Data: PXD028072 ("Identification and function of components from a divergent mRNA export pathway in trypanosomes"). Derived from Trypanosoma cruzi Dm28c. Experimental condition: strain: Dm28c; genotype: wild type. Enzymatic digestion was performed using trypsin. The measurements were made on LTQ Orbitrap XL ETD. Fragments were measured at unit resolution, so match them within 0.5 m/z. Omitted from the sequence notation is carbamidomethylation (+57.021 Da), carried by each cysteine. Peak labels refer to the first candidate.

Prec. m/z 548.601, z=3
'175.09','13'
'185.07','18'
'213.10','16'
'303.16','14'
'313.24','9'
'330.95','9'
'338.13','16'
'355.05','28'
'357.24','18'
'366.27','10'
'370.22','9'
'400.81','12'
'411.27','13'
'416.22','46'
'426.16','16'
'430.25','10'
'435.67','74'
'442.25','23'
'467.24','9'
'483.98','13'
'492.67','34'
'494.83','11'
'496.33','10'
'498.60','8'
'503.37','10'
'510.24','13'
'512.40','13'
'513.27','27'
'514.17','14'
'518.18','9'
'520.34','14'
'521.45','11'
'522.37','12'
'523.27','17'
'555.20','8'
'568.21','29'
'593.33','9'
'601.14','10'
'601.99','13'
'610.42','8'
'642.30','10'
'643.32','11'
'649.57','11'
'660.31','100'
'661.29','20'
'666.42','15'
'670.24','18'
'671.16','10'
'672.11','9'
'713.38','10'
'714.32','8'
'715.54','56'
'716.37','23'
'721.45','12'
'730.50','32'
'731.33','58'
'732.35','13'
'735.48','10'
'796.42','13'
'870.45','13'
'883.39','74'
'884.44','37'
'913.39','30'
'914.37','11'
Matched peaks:
175.09  y1
303.16  y2
416.22  y3
660.31  y5
731.33  y6
366.27  y6^2
430.25  y7^2
494.83  y8^2
601.99  y10^2
666.42  y11^2
730.50  y12^2
185.07  b2
313.24  b3
442.25  b4
913.39  b8
492.67  b9^2
735.48  b13^2
642.30  y5-H2O
523.27  b5-H2O
513.27  y4-H2O or a5
661.29  y5 isotope
732.35  y6 isotope
914.37  b8 isotope
Leading candidate: ALQEVS[Formyl]EQAEDLQR
Chance of being right: 85%
Modified residues: formylation on S6; Monoisotopic mass: 1642.7798 Da; Intensity explained: 43%; Bond coverage: 10 of 13; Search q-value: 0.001; Taxon: Trypanosoma cruzi